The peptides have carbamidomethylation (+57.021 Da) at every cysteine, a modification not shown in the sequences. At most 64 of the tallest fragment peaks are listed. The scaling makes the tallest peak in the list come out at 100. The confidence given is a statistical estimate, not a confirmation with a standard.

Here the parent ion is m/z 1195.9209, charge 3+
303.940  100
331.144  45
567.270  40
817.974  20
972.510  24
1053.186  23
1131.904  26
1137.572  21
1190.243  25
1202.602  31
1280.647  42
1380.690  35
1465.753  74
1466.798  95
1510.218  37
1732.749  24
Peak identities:
y8 972.51
y20 2+ 1202.60
y23 2+ +LKD 1380.69
y26 2+ +GSD 1510.22
b3 +ACV 331.14
b5 +VH 567.27
parent-NH3 3+ 1190.24
Peptide call: ACVVHGSDLKDMTSEQ[Deamidated]LDEILRDHTEIVFAR (confidence 25%); or ACVVHGSDLKDMTSEQLDEILR[Deamidated]DHTEIVFAR (confidence 15%); or ACVVHGSDLKDMTSEQLDEILRDHTEIVFAR via the M+1 peak (confidence 10%)
Precursor neutral mass: 3584.741 Da

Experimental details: Species: Mus musculus. Proteins were proteolysed with trypsin. For these measurements the instrument was Q Exactive HF and fragmentation was done by HCD.